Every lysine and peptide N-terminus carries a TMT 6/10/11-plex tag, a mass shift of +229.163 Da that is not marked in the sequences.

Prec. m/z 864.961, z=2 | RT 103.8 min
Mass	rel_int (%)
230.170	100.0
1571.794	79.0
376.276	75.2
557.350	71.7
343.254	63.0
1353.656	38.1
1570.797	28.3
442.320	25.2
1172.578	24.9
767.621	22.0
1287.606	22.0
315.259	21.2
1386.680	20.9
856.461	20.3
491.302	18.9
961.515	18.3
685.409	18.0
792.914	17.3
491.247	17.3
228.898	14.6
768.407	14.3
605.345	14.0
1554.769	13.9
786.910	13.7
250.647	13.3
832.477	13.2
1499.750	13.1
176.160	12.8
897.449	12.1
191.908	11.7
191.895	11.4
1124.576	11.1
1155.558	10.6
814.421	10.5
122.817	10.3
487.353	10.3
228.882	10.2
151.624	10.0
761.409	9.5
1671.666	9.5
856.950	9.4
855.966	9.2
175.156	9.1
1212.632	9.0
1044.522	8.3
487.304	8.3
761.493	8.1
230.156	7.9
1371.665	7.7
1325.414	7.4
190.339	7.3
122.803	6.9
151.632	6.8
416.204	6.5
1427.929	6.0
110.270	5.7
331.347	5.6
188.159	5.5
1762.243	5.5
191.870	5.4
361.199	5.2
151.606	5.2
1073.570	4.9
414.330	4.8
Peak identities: 376.276: y1 +K; 491.302: y2 +D; 605.345: y3 +N; 768.407: y4 +Y; 897.449: y5 +E; 1044.522: y6 +F; 1172.578: y7 +Q; 1287.606: y8 +D; 1386.680: y9 +V; 343.254: b1 +L; 442.320: b2 +V; 557.350: b3 +D; 685.409: b4 +Q; 832.477: b5 +F; 961.515: b6 +E; 1124.576: b7 +Y; 1353.656: b9 +ND; 1155.558: y7-NH3; 315.259: a1; 414.330: a2; 855.966: p-H2O^2+; 856.461: p-NH3^2+; 230.170: cleaved tag
Shortlist: {"LVDQFEYNDK": "near certain"}
Molecular formula: C73[13C]8H123N15[15N]2O24 | Explained intensity: 57% | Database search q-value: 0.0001 | Source protein: site-specific DNA-methyltransferase (adenine-specific) (BWR10_10020, A0AAX0JZ31) | Position in protein: 169-178 | Protein's organism: Lacticaseibacillus rhamnosus

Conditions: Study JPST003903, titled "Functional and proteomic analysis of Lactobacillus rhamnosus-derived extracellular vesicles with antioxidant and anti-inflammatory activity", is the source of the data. The sample was obtained from Lacticaseibacillus rhamnosus. Recorded for this sample: strain: BS-Pro-8 (KCTC 15876BP); material: bacterial vesicles (extracellular vesicles and cell-derived vesicles, pooled); method: TMT 6-plex, nano-LC C18, Orbitrap Exploris 480; tmt channels: extracellular vesicles and cell-derived vesicles. The protease here was trypsin. The method of fragmentation was HCD.